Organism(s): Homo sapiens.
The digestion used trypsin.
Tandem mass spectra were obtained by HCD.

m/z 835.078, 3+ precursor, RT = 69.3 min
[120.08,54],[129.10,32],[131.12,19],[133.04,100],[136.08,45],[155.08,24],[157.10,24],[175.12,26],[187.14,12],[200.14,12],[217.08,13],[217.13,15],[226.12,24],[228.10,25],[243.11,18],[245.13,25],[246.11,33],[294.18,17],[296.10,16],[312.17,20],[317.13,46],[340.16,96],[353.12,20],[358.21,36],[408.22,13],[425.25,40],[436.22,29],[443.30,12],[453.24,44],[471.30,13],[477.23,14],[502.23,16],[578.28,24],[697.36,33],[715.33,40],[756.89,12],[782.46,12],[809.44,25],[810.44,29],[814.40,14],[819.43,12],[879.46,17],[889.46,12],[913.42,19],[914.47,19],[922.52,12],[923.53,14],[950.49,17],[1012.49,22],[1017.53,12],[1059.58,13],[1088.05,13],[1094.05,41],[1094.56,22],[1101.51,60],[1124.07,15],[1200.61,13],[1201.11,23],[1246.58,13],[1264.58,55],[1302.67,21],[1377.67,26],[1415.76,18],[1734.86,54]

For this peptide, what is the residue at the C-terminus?
K = lysine.

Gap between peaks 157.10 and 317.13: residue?
The spacing of 160.03 matches cysteine (C) with carbamidomethylation, whose residue mass is 160.03.

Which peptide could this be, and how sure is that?
1. [Carbamyl]-LC[Carbamidomethyl]PGGQLPFLLYGTEVHTDTNK, 0.99

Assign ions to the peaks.
120.08	imm F
129.10	a1
133.04	imm C(cam)
136.08	imm Y
157.10	b1
243.11	internal GGQ
317.13	b2
340.16	internal PGGQ
358.21	internal LPF
453.24	internal PGGQL
471.30	internal LPFL
477.23	y4
578.28	y5
715.33	y6
814.40	y7
1094.05	y20^2+
1101.51	y10
1246.58	y11-H2O
1264.58	y11
1377.67	y12
1734.86	y15

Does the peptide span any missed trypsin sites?
No missed cleavages.